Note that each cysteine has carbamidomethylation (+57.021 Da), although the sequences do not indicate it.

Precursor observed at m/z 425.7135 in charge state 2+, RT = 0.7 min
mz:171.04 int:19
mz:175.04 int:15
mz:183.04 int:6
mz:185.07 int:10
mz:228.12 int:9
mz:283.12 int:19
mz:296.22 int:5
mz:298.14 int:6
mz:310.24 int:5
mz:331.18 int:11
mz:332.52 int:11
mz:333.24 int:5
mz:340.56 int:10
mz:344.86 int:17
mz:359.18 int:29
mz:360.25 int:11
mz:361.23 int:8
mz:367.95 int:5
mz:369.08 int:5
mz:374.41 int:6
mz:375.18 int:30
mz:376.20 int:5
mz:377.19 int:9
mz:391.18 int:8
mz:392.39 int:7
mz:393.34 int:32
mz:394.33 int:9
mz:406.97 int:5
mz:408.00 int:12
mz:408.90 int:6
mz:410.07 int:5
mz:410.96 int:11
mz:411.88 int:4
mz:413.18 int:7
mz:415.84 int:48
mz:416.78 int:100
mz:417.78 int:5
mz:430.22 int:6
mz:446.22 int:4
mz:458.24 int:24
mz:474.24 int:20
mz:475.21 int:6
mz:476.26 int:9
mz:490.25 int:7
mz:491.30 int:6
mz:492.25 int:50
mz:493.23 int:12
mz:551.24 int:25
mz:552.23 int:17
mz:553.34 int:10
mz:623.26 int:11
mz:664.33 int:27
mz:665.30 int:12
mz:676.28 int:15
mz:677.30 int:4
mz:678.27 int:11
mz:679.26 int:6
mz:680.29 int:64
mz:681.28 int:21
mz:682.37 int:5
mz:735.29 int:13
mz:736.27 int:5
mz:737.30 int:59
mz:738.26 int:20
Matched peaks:
416.78,prec-H2O++
680.29,y5
737.30,y6
492.25,y3
393.34,y2
375.18,y2-H2O
359.18,b4
458.24,b5
681.28,y5 M+1
738.26,y6 M+1
474.24,y3-H2O
171.04,b2
175.04,y1
676.28,b6
493.23,y3 M+1
331.18,a4
623.26,y4
394.33,y2 M+1
228.12,b3
430.22,a5
677.30,b6 M+1
Ranking:
1) LGGMVW[Dioxidation]R (prob. 90%)
Mods: dioxidation on W6
Molecular formula: C37H59N11O10S
Matched intensity: 57%
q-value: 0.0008
Observed mass: 849.412 Da

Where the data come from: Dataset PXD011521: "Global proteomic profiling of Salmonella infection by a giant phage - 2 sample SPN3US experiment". Cells pelleted and boiled in SDS buffer; SDS-PAGE with six gel slices per lane; TCEP reduction, iodoacetamide alkylation, trypsin digestion; label-free HPLC-ESI-MS/MS on an LTQ Orbitrap Velos Pro. Digested with trypsin. The spectra were recorded on LTQ Orbitrap Velos. Fragment masses are of low resolution, good to about 0.5 m/z.